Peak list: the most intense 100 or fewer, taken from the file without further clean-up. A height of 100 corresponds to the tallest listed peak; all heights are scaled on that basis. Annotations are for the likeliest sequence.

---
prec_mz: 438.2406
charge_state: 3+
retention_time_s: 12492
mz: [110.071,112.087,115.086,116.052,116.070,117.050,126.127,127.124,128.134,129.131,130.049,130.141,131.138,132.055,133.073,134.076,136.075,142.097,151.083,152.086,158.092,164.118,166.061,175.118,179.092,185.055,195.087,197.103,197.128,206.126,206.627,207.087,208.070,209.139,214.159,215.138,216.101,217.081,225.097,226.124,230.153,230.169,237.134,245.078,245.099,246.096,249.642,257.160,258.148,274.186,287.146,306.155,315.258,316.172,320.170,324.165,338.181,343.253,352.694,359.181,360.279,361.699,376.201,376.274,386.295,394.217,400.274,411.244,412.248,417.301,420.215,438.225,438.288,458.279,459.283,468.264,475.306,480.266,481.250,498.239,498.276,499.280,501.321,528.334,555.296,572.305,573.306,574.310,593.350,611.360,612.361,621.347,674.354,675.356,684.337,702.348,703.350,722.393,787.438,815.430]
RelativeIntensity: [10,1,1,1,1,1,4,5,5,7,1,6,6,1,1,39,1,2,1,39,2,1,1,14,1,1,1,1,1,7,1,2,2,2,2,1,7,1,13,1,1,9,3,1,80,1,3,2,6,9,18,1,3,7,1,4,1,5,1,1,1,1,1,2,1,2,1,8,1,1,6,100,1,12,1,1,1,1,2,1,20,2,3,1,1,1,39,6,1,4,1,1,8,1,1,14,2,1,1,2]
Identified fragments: 573.306 b3; 498.276 y4; 175.118 y1; 702.348 b4; 458.279 b2; 110.071 imm(H); 274.186 y2; 230.169 tag ion; 674.354 a4; 411.244 y3; 206.126 y3^2; 129.131 tag reporter; 131.138 tag reporter; 130.141 tag reporter; 574.310 b3 isotope; 127.124 tag reporter; 343.253 b1; 128.134 tag reporter; 126.127 tag reporter; 324.165 int(SHV); 611.360 y5; 249.642 y4^2; 315.258 a1; 703.350 b4 isotope; 257.160 y2-NH3; 499.280 y4 isotope; 158.092 y1-NH3; 394.217 y3-NH3; 481.250 y4-NH3; 815.430 b5; 480.266 y4-H2O; 338.181 int(LSH); 206.627 y3^2 isotope; 112.087 imm(R-NH3); 459.283 b2 isotope; 555.296 b3-H2O; 675.356 a4 isotope; 787.438 a5; 722.393 y6-H2O; 320.170 int(LSH-H2O); 306.155 int(SHV-H2O); 593.350 y5-H2O; 684.337 b4-H2O; 361.699 y6-H2O^2; 412.248 y3 isotope; 612.361 y5 isotope
Candidate peptides:
1) [+229.1629]-LDDELSHVR: confident
Mods: a TMT 6/10/11-plex tag on the N-terminus
Formula: C53[13C]4H94N15[15N]O19
Matched intensity: 40%
Cleavages seen: 8 of 8
Measured neutral mass: 1311.700 Da
Order not shown by the fragments: none

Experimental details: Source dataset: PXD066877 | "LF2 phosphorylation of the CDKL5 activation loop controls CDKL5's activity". Sample origin: Chlamydomonas reinhardtii. Conditions of this sample: method: TMT 6-plex, Q Exactive Plus. Protein cleavage by trypsin. Note that fragmentation was by HCD.